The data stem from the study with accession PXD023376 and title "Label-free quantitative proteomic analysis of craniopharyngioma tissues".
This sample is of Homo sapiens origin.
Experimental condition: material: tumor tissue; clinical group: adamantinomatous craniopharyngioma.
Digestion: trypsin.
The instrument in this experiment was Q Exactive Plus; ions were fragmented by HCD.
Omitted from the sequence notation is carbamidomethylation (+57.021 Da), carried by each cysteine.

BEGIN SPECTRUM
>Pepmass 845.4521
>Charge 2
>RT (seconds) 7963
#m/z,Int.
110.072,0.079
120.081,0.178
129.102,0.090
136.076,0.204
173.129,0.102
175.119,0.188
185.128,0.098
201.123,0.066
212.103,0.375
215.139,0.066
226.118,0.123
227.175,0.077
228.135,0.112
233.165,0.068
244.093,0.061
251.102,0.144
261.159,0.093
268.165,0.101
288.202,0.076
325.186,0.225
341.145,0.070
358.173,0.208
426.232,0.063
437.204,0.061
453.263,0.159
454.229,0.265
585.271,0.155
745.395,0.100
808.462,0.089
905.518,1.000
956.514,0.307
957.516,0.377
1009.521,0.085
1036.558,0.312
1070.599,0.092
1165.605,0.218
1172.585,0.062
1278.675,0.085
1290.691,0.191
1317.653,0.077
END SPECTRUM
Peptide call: SIPNLEMPPATGPLPR (strong, 90%)
Elemental formula: C75H124N20O22S
Precursor mass error: -1.4 ppm
Backbone bonds with an ion: 7 of 15
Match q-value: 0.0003
Protein: Sickle tail protein homolog (KIAA1217, Q5T5P2)
Protein's organism: Homo sapiens
Order not shown by the fragments: S1-I2, P3-N4, P9-P15
Labelled peaks:
* 905.518 = y9
* 1036.558 = y10
* 454.229 = internal-PNLE
* 325.186 = internal-IPN
* 1165.605 = y11
* 175.119 = y1
* 453.263 = y9^2+
* 585.271 = internal-PNLEM
* 173.129 = a2
* 268.165 = internal-GPL
* 745.395 = y14^2+
* 808.462 = y8
* 1278.675 = y12
* 201.123 = b2